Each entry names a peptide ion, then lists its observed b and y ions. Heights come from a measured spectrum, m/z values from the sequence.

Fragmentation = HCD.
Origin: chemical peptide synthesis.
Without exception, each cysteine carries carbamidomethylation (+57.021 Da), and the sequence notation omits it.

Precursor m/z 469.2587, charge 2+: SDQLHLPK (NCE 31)
147.1128 = 2119 y1+
203.0663 = 2688 b2+
244.1656 = 9999 y2+
247.6579 = 175 y4++
331.1248 = 2319 b3+
347.6796 = 57 b6++
357.2496 = 3039 y3+
368.2292 = 911 y6++
425.7427 = 1826 y7++
444.2089 = 734 b4+
494.3085 = 2114 y4+
581.2678 = 3476 b5+
607.3926 = 2240 y5+
694.3519 = 2693 b6+
735.4512 = 1645 y6+
791.4046 = 219 b7+
850.4781 = 472 y7+

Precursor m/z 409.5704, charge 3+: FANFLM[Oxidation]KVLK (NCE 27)
147.1128 = 3728 y1+
219.1128 = 2790 b2+
260.1969 = 2561 y2+
317.7014 = 308 y5++
333.1557 = 2553 b3+
359.2653 = 1188 y3+
374.2435 = 1101 y6++
447.7777 = 3674 y7++
480.2242 = 553 b4+
487.3603 = 1412 y4+
504.7992 = 6313 y8++
540.3177 = 9999 y9++
634.3956 = 2759 y5+
747.4797 = 3955 y6+
894.5481 = 1919 y7+
967.5070 = 151 b8+

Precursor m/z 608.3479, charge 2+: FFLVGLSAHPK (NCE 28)
147.1128 = 820 y1+
244.1656 = 2055 y2+
295.1441 = 9320 b2+
381.2245 = 613 y3+
404.7374 = 381 y8++
408.2282 = 5971 b3+
452.2616 = 503 y4+
461.2794 = 1708 y9++
507.2966 = 750 b4+
534.8137 = 579 y10++
539.2936 = 1714 y5+
564.3181 = 404 b5+
652.3777 = 1294 y6+
709.3992 = 9999 y7+
808.4676 = 6728 y8+
921.5516 = 5034 y9+
972.5302 = 687 b9+
1068.6200 = 296 y10+

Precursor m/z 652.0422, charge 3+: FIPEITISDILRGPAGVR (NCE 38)
175.1190 = 2398 y1+
261.1598 = 644 b2+
331.2088 = 206 y3+
356.7143 = 142 y7++
358.2125 = 101 b3+
413.2563 = 273 y8++
469.7983 = 4689 y9++
499.2987 = 410 y5+
527.3118 = 705 y10++
556.3202 = 1728 y6+
570.8278 = 2135 y11++
600.3392 = 92 b5+
627.3699 = 2423 y12++
677.8937 = 8603 y13++
712.4213 = 572 y7+
734.4357 = 9999 y14++
798.9570 = 6240 y15++
847.4834 = 9438 y16++
938.5894 = 352 y9+
1140.6484 = 197 y11+

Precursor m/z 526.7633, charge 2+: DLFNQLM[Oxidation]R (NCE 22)
175.1190 = 1041 y1+
229.1183 = 4475 b2+
282.1521 = 38 y4++
322.1544 = 1357 y2+
339.1736 = 270 y5++
376.1867 = 1893 b3+
412.7078 = 9999 y6++
435.2384 = 1920 y3+
469.2498 = 572 y7++
490.2296 = 536 b4+
563.2970 = 1781 y4+
618.2882 = 502 b5+
677.3399 = 5981 y5+
731.3723 = 251 b6+
824.4083 = 4480 y6+
878.4077 = 235 b7+

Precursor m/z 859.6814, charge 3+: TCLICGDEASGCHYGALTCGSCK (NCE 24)
147.1128 = 92 y1+
262.0856 = 3955 b2+
307.1435 = 155 y2+
375.1697 = 4846 b3+
451.1969 = 148 y4+
488.2537 = 1474 b4+
611.2276 = 269 y5+
648.2844 = 347 b5+
707.2891 = 106 y12++
712.2753 = 392 y6+
731.2814 = 152 b13++
735.7997 = 179 y13++
779.3158 = 436 y14++
814.8344 = 458 y15++
820.3328 = 137 b7+
825.3593 = 246 y7+
879.3557 = 882 y16++
896.3964 = 170 y8+
936.8691 = 594 y17++
953.4179 = 516 y9+
965.3798 = 3696 y18++
1045.3951 = 9999 y19++
1101.9373 = 4797 y20++
1116.4812 = 294 y10+
1158.4792 = 4663 y21++
1470.5923 = 151 y13+
1557.6243 = 151 y14+

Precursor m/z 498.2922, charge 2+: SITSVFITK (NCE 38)
147.1128 = 2966 y1+
201.1234 = 6118 b2+
248.1605 = 9999 y2+
302.1711 = 746 b3+
361.2445 = 5165 y3+
508.3130 = 5532 y4+
607.3813 = 1925 y5+
694.4134 = 2358 y6+
795.4611 = 4770 y7+

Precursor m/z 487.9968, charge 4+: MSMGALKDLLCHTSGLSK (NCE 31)
147.1128 = 2461 y1+
219.0798 = 1987 b2+
234.1448 = 1147 y2+
365.1981 = 1341 y7++
445.2134 = 1980 y8++
491.2694 = 1805 y13+++
491.2824 = 1805 y5+
533.9556 = 3257 y15+++
577.6358 = 3008 y16+++
592.3301 = 2685 y6+
606.6465 = 9999 y17+++
615.8110 = 2417 y11++
679.8585 = 1618 y12++
729.3890 = 1835 y7+
736.4005 = 2226 y13++
800.4298 = 6806 y15++
889.4196 = 1278 y8+